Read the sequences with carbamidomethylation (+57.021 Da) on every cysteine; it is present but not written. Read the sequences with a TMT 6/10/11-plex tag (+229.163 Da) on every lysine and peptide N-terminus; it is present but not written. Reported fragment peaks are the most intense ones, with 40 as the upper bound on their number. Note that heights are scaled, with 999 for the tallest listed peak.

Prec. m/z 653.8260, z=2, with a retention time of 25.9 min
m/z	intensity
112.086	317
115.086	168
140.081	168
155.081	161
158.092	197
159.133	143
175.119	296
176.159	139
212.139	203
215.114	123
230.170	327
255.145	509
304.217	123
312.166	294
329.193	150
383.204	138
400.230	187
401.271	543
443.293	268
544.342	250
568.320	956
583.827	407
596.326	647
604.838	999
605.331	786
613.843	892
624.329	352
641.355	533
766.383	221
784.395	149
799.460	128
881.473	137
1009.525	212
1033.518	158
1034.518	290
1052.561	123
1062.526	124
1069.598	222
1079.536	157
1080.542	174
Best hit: GRES[Phospho]PAAGPR
P(correct): 0.99
Monoisotopic mass: 1305.6394 Da; Error: -1.5 ppm; Matched intensity: 47%; Bond coverage: 5 of 9; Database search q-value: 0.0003; Protein: Bromodomain adjacent to zinc finger domain protein 2A (BAZ2A, Q9UIF9); Position in protein: 1767-1776; Observed mass: 1305.637 Da; Order not shown by the fragments: G1-R2, E3-S4, P5-A6, G8-P9
Fragment assignments: 112.09 -> imm(R-NH3), 155.08 -> GP internal, 158.09 -> y1-NH3, 175.12 -> y1, 230.17 -> cleaved tag, 255.15 -> y2-NH3, 312.17 -> y3-NH3, 329.19 -> y3, 383.20 -> y4-NH3, 400.23 -> y4, 443.29 -> b2, 544.34 -> a3, 568.32 -> y6, 604.84 -> precursor-H3PO4 2+, 641.36 -> b4-H3PO4, 766.38 -> y8-H3PO4

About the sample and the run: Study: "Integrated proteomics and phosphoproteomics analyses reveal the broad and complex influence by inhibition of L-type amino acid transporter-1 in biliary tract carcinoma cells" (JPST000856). The material is from Homo sapiens. Sample conditions: strain: KKU-100; material: biliary tract cancer cells; extract: IMAC phosphopeptide enrichment. Enzyme used for proteolysis: trypsin. Mass spectrometer: Q Exactive.